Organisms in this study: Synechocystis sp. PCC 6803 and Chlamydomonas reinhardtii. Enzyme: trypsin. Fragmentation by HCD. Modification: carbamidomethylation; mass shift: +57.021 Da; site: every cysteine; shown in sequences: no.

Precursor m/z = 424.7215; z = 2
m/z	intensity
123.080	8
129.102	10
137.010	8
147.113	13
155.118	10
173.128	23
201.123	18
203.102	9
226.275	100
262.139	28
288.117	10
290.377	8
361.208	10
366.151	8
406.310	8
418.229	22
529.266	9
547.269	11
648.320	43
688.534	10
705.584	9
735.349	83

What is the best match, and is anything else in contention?
1. LSTEGVDK - very high, 99%

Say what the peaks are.
y(7) at 735.349, y(6) at 648.320, y(2) at 262.139, a(2) at 173.128, y(4) at 418.229, b(2) at 201.123, y(1) at 147.113, y(5) at 547.269, y(3) at 361.208, int. TEG at 288.117, y(1)-H2O at 129.102, y(5)-H2O at 529.266

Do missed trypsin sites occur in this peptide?
None.

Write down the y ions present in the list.
y1, y2, y3, y4, y5, y6 and y7.

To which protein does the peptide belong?
Malate dehydrogenase, mitochondrial (Q42686, Chlamydomonas reinhardtii), residues 330 to 337 (not unique: other genes encoding it, 1).

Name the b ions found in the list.
b2.